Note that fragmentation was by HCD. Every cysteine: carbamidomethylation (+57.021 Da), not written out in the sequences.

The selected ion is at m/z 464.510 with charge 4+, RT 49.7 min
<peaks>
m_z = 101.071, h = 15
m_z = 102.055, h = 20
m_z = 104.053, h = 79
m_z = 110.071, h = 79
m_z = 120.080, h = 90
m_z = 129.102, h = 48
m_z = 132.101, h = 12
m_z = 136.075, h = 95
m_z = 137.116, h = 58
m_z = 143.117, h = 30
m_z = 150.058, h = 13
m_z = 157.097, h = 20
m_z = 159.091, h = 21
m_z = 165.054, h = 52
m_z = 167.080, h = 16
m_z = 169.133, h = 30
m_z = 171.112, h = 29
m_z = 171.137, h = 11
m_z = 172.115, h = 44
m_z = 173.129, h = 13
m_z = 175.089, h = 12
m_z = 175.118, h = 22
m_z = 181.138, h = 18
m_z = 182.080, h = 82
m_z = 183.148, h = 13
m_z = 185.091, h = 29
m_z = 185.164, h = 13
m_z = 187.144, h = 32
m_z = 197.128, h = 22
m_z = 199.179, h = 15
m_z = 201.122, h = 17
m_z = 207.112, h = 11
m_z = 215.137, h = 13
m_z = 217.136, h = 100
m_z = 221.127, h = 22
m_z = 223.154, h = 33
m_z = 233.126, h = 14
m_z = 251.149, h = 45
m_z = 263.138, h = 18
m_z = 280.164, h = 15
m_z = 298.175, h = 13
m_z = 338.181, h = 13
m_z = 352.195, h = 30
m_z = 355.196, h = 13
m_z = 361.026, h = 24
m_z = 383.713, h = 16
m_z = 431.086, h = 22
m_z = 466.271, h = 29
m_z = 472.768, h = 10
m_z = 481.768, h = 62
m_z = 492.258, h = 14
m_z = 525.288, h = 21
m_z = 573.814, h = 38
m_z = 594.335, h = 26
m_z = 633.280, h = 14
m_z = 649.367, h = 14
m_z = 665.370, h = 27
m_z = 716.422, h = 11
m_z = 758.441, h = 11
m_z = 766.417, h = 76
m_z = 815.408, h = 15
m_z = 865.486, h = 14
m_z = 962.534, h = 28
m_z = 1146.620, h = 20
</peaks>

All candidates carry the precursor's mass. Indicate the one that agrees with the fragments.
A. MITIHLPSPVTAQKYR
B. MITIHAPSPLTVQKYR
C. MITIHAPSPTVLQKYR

Option A: MITIHLPSPVTAQKYR.

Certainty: almost certain, 99%
Marked peaks: 101.071: Q immonium | 104.053: M immonium | 110.071: H immonium | 136.075: Y immonium | 157.097: int(PS-CO) | 167.080: int(PS-H2O) | 169.133: int(PV-CO) | 173.129: int(VT-CO) | 175.118: y1 | 185.091: int(PS) | 187.144: int(IT-CO) | 197.128: int(PV) | 201.122: int(VT) | 215.137: int(IT) | 217.136: a2 | 223.154: int(IH-CO) | 251.149: int(IH) | 280.164: int(LPS-H2O) | 298.175: int(LPS) | 338.181: y2 | 352.195: int(TIH) | 383.713: y6^2+ | 466.271: y3 | 472.768: y8-H2O^2+ | 481.768: y8^2+ | 525.288: y9^2+ | 573.814: y10^2+ | 594.335: y4 | 665.370: y5 | 766.417: y6 | 865.486: y7 | 962.534: y8 | 1146.620: y10